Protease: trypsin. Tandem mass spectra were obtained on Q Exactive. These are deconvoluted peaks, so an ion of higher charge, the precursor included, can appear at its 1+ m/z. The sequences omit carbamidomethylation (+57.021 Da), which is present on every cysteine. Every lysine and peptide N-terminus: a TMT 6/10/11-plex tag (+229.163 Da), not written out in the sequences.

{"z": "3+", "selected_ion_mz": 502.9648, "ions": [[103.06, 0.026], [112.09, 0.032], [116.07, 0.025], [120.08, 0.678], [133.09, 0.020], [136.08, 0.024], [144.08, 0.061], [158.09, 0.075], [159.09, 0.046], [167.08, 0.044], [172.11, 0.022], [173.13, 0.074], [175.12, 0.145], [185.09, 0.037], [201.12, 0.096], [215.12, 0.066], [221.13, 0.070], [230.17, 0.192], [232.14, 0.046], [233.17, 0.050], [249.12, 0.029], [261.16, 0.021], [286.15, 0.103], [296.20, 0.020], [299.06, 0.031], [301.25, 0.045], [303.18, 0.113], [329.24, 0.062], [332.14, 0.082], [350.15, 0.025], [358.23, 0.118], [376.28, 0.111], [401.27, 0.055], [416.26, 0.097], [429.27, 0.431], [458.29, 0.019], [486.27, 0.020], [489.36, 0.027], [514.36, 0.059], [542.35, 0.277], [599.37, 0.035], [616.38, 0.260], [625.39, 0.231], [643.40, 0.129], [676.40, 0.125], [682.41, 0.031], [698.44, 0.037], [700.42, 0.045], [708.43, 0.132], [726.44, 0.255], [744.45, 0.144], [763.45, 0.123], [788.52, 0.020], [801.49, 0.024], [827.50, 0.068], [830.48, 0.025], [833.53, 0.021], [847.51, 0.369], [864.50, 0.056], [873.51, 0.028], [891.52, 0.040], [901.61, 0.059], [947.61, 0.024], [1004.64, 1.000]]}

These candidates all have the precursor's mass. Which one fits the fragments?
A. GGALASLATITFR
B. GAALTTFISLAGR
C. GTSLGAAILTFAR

Result: B, GAALTTFISLAGR. The counts of b and y ions that match are 2 for A, 13 for B and 1 for C.

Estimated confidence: secure, 99%
Peak annotations: 112.09 = imm(R-NH3) | 120.08 = imm(F) | 158.09 = y1-NH3+ | 173.13 = IS-CO internal | 175.12 = y1+ | 201.12 = IS internal | 215.12 = y2-NH3+ | 221.13 = TF-CO internal | 230.17 = intact tag | 232.14 = y2+ | 233.17 = FI-CO internal | 249.12 = TF internal | 261.16 = FI internal | 286.15 = y3-NH3+ | 303.18 = y3+ | 358.23 = b2+ | 401.27 = a3+ | 416.26 = y4+ | 429.27 = b3+ | 486.27 = y5-NH3+ | 514.36 = a4+ | 542.35 = b4+ | 616.38 = y6+ | 625.39 = b5-H2O+ | 643.40 = b5+ | 726.44 = b6-H2O+ | 744.45 = b6+ | 763.45 = y7+ | 864.50 = y8+ | 873.51 = b7-H2O+ | 891.52 = b7+